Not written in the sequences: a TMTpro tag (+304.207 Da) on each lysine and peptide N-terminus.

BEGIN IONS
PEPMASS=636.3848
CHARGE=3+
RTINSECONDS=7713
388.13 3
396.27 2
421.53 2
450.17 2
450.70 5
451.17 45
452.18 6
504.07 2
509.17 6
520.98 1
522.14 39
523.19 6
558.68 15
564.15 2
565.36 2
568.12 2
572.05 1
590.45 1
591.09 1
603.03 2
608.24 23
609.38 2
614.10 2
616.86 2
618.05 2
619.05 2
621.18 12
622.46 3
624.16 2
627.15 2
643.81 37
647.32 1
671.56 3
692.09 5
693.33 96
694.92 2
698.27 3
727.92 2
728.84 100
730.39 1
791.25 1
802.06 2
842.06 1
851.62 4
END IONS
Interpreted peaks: 451.17 = y1; 522.14 = y2; 621.18 = y3; 692.09 = y4; 509.17 = b7++; 558.68 = b8++; 608.24 = b9++; 643.81 = b10++; 693.33 = b11++; 728.84 = b12++; 504.07 = y2-H2O; 452.18 = y1 13C; 523.19 = y2 13C
Interpretation: VIGQDEAVVAVAK
Match probability: 0.99
Calculated mass: 1906.1385 Da
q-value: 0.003
Neutral mass: 1906.133 Da

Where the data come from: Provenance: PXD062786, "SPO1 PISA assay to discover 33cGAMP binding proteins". Material from Bacillus phage SPO1 was analysed. Conditions of this sample: material: phage-infected cell lysate; extract: soluble protein after heat treatment (PISA); multiplexed conditions: buffer control, 3′3′-cGAMP 200 µM, 3′3′-cGG 200 µM; heat gradient 48–58 °C. The proteins underwent trypsin digestion. Spectra from Orbitrap Eclipse, fragmentation method CID. Low-resolution MS/MS; allow 0.5 m/z on fragment masses.